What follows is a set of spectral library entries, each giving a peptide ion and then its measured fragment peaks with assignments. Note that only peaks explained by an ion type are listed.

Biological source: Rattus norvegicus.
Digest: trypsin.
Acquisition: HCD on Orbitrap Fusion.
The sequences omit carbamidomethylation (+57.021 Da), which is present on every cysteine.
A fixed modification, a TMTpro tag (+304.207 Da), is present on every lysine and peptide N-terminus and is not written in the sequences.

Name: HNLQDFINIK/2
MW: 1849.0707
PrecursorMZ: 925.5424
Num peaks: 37
120.081 5 imm F
200.139 6 NL-CO internal
228.134 8 NL internal
244.093 4 QD internal
263.103 5 DF internal
305.214 46 intact tag
357.176 5 LQD internal
375.203 6 FIN internal
391.161 4 QDF internal
414.278 63 a1
442.273 83 b1
448.234 4 b5-NH3 2+
451.320 100 y1
456.746 17 b5 2+
490.230 4 DFIN internal
528.321 14 a2
556.316 84 b2
564.404 31 y2
641.405 20 a3
661.420 5 y3-NH3
669.400 43 b3
678.447 51 y3
769.465 5 a4
791.531 14 y4
797.459 27 b4
895.459 8 b5-NH3
912.486 75 b5
938.599 21 y5
1031.559 16 a6
1042.529 4 b6-NH3
1053.626 9 y6
1059.554 28 b6
1144.643 7 a7
1172.638 17 b7
1269.659 4 b8-NH3
1286.681 22 b8
1399.765 8 b9
How sure: confident, 99%